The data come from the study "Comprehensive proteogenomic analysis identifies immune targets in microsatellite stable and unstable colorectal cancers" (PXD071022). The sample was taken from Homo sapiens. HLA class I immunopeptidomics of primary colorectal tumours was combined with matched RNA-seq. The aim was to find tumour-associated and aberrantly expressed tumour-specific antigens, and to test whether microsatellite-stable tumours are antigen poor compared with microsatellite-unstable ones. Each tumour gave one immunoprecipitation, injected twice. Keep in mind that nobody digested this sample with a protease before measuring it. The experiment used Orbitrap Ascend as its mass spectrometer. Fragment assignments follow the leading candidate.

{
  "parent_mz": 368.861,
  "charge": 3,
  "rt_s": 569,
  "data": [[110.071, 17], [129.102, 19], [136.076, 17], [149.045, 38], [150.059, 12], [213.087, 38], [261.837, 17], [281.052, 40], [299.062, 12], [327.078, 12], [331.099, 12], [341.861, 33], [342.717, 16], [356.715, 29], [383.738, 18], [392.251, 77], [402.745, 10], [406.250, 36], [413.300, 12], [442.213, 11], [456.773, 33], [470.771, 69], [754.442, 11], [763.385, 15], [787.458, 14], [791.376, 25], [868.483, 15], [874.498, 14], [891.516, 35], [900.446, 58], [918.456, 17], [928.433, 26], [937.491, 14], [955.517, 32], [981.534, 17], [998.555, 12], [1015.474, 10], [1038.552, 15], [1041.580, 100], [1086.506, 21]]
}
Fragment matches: y1 +M at 150.059; b3 +RKK at 413.300; b6 +PPM(ox) at 754.442; b7 +N at 868.483; b8 +S at 955.517; b8-CH4SO at 891.516
Sequences that fit:
1. RKKPPM(ox)NSM (probable)
PTMs: oxidation on M6
Elemental formula: C45H81N15O13S2
Explained intensity: 11%
Cleavages seen: 4 of 8
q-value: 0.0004
Source protein: RNA-binding protein EWS (EWSR1, Q01844)
Position in protein: 446-454
Taxon: Homo sapiens